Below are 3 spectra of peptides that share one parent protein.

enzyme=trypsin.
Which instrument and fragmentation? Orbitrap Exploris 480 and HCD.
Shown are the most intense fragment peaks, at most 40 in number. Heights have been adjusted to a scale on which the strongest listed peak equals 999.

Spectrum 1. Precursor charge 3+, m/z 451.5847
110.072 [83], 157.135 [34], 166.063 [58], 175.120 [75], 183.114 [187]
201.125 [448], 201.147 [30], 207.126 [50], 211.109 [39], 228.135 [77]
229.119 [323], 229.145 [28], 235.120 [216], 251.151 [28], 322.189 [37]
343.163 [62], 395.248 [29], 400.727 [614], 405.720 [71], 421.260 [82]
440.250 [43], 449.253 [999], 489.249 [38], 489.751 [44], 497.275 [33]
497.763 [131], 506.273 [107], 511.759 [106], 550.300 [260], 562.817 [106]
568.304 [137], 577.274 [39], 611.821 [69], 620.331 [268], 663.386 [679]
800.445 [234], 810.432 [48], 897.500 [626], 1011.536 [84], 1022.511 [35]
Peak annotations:
y1 175.120
y2 322.189
y3 421.260
y4 550.300
y5 663.386
y6 800.445
y6 2+ 400.727
y7 897.500
y7 2+ 449.253
y8 1011.536
y8 2+ 506.273
y9 2+ 562.817
y10 2+ 620.331
b2 229.119
y7-H2O 2+ 440.250
y8-H2O 2+ 497.275
y8-NH3 2+ 497.763
y10-NH3 2+ 611.821
b2-H2O 211.109
a2 201.125
internal PH-CO 207.126
internal LN 228.135
internal PH 235.120
internal HL 251.151
internal DLN 343.163
H immonium 110.072
Top candidate: LDLNPHLEVFR
Conf.: 0.99
Could also be: none close

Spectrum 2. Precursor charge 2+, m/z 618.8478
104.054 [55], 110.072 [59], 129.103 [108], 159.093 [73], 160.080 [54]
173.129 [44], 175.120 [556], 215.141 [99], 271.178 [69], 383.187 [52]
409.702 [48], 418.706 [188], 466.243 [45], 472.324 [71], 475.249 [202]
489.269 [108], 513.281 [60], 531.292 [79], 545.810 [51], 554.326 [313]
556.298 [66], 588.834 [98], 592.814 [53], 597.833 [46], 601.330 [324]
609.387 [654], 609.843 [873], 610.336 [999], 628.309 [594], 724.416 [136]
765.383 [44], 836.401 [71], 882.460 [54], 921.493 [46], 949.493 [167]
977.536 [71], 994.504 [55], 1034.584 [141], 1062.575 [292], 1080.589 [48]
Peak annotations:
y1 175.120
y4 472.324
y5 609.387
y6 724.416
y9 2+ 554.326
b4 513.281
b5 628.309
b6 2+ 383.187
b7 836.401
b7 2+ 418.706
b8 949.493
b8 2+ 475.249
b9 1062.575
y2-NH3 271.178
y8-NH3 977.536
y8-NH3 2+ 489.269
y9-NH3 2+ 545.810
b7-H2O 2+ 409.702
b8-H2O 2+ 466.243
a2 215.141
a8 921.493
a9 1034.584
precursor-H2O 2+ 609.843
precursor-NH3 2+ 610.336
H immonium 110.072
Top candidate: ELNRDHALIR
Conf.: 0.99
Could also be: none close

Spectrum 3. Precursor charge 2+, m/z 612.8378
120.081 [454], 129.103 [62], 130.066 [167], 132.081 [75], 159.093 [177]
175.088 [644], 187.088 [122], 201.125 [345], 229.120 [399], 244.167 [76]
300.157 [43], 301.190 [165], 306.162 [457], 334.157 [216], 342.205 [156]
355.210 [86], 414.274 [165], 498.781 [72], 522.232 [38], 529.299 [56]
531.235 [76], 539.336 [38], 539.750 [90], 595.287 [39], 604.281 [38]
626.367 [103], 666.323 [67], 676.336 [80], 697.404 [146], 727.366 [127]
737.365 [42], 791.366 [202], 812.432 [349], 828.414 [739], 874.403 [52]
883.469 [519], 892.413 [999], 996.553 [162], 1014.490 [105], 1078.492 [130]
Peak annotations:
y3 355.210
y5 539.336
y6 626.367
y7 697.404
y8 812.432
y9 883.469
y10 996.553
y10 2+ 498.781
b2 229.120
b3 342.205
y1-H2O 129.103
a2 201.125
internal LAD 300.157
Top candidate: DLLADASALHAK
Conf.: 0.99
Could also be: none close

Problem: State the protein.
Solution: Chaperone protein HtpG (htpG, A0A4P6HHB8, Solidesulfovibrio carbinolicus).

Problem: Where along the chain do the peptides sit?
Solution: LDLNPHLEVFR (440-450), ELNRDHALIR (574-583), DLLADASALHAK (628-639).

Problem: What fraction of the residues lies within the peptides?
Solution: The covered part amounts to 33 of 639 residues (5%).